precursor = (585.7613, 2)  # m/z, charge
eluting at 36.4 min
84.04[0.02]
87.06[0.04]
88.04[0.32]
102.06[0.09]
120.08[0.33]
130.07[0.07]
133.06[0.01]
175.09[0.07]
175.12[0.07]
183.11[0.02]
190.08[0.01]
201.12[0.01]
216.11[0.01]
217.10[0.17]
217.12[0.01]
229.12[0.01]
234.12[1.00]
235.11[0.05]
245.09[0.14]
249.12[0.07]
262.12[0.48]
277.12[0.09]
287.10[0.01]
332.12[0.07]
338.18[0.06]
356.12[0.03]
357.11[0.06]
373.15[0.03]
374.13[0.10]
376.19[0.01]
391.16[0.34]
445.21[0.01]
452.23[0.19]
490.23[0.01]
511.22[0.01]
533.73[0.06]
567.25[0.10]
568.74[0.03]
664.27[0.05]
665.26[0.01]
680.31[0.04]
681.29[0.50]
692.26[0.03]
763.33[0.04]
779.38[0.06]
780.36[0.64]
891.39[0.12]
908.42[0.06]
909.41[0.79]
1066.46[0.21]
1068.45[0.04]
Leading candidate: NFEVNN(deam)NYR, probability 98%
Modifications: deamidation on N6; Chemical formula: C50H71N15O18; Calculated mass: 1169.5102 Da; Mass error: -1.8 ppm; Cleavages seen: 7 of 8; Protein: Photosystem I-associated linker protein CpcL (cpcL, P74625)
Peak assignments: y1+ +R at 175.12; y2+ +Y at 338.18; y3+ +N at 452.23; y4+ +N(deam) at 567.25; y5+ +N at 681.29; y6+ +V at 780.36; y7+ +E at 909.41; b2+ +NF at 262.12; b3+ +E at 391.16; b4+ +V at 490.23; y5-NH3+ at 664.27; y6-NH3+ at 763.33; y7-H2O+ at 891.39; b2-NH3+ at 245.09; b3-H2O+ at 373.15; b3-NH3+ at 374.13; a1+ at 87.06; a2+ at 234.12; int. EV-CO at 201.12; int. EV at 229.12; int. FE-CO at 249.12; int. FE at 277.12; int. FEV at 376.19; immonium E-H2O at 84.04; immonium E at 102.06; immonium F at 120.08

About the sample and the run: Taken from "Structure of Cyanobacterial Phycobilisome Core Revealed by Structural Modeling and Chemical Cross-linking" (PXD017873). organism=Synechocystis sp. PCC 6803 substr. GT-S. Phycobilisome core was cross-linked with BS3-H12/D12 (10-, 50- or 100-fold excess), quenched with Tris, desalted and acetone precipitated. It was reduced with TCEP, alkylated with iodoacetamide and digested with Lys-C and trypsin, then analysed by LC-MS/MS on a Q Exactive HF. Digestion was done with trypsin. The spectra were recorded on Q Exactive HF.